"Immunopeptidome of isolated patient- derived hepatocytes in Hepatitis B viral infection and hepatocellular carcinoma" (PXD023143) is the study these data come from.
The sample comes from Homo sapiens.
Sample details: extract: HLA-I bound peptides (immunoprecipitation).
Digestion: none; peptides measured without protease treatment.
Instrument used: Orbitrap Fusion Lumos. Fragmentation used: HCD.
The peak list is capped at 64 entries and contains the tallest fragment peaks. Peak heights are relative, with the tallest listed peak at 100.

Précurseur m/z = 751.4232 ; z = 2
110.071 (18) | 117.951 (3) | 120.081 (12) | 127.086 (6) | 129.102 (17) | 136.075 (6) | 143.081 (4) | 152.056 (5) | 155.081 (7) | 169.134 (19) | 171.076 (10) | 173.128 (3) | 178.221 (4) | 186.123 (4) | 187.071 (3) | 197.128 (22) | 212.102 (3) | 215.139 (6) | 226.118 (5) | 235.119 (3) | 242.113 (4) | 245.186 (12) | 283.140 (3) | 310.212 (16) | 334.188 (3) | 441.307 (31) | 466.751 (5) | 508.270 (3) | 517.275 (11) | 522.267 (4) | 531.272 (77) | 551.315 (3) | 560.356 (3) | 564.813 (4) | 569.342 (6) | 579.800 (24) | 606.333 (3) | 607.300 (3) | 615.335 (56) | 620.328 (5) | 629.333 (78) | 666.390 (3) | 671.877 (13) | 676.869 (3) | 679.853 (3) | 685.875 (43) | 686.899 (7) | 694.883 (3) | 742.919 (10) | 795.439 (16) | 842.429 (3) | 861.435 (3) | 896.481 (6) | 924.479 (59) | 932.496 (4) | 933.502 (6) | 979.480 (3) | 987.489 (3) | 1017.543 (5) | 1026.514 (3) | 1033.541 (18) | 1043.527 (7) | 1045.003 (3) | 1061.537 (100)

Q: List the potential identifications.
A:
1) ELRVAPEEHPVLL [very strong]

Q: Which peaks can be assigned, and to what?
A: 245.19: y2 +LL | 441.31: y4 +PV | 933.50: y8 | 686.90: y12(2+) | 569.34: b5 | 666.39: b6 +P | 795.44: b7 +E | 924.48: b8 +E | 1061.54: b9 +H | 531.27: b9(2+) | 579.80: b10(2+) +P | 629.33: b11(2+) +V | 685.88: b12(2+) +L | 1043.53: b9-H2O | 522.27: b9-H2O(2+) | 620.33: b11-H2O(2+) | 676.87: b12-H2O(2+) | 215.14: a2 | 896.48: a8 | 1033.54: a9 | 169.13: int. PV-CO | 197.13: int. PV | 235.12: int. HP | 310.21: int. PVL | 334.19: int. HPV | 110.07: immonium H